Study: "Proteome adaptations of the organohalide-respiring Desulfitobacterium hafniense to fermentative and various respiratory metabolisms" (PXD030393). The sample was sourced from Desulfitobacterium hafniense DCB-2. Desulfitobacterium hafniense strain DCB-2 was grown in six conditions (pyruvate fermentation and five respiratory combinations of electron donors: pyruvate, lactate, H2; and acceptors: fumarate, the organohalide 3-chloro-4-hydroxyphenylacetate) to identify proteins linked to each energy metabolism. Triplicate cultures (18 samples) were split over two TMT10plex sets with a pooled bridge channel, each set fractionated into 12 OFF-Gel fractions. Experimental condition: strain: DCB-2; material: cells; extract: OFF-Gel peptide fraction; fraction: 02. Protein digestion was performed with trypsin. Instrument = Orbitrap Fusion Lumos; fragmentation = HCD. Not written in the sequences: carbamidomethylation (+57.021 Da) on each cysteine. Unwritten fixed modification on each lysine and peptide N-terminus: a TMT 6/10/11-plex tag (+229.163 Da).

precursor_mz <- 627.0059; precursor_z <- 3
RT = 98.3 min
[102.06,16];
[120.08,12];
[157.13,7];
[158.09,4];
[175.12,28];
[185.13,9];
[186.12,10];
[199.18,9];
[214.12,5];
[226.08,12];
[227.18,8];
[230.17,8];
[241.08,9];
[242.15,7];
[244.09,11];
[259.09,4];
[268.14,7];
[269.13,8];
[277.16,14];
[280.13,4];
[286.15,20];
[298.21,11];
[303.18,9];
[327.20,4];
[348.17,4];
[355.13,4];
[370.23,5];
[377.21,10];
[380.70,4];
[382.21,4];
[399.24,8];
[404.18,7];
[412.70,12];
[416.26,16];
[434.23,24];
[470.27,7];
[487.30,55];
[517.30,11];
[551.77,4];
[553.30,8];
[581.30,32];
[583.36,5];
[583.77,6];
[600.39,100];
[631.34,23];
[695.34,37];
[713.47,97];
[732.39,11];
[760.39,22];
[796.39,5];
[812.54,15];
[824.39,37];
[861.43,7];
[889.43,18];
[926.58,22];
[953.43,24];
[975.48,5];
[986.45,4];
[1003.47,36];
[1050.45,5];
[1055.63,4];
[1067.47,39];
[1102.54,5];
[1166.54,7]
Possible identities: {"M(ox)GFNEENVIIALQR": "very strong, 99%"}
Theoretical neutral mass: 1877.9872 Da
Matched intensity: 89%
Bond coverage: 13 of 13
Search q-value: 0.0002
Protein: GCN5-related N-acetyltransferase (Dhaf_3210, B8G1H7)
Position in protein: 280-293
Observed mass: 1877.996 Da
Stretches of unproven order: none
Explained peaks:
175.12 → y1
303.18 → y2
416.26 → y3
487.30 → y4
600.39 → y5
713.47 → y6
812.54 → y7
926.58 → y8
1055.63 → y9
377.21 → b1
434.23 → b2
581.30 → b3
695.34 → b4
824.39 → b5
953.43 → b6
1067.47 → b7
1166.54 → b8
158.09 → y1-NH3
286.15 → y2-NH3
399.24 → y3-NH3
470.27 → y4-NH3
583.36 → y5-NH3
370.23 → b2-CH4SO
517.30 → b3-CH4SO
631.34 → b4-CH4SO
760.39 → b5-CH4SO
889.43 → b6-CH4SO
1003.47 → b7-CH4SO
1050.45 → b7-NH3
1102.54 → b8-CH4SO
553.30 → a3
796.39 → a5
157.13 → internal-IA-CO
185.13 → internal-IA
186.12 → internal-NV-CO
199.18 → internal-II-CO
214.12 → internal-NV
226.08 → internal-NE-H2O
227.18 → internal-II
241.08 → internal-EE-H2O
242.15 → internal-LQ
244.09 → internal-NE
259.09 → internal-EE
298.21 → internal-IIA
327.20 → internal-NVI
102.06 → Imm-E
120.08 → Imm-F
230.17 → intact tag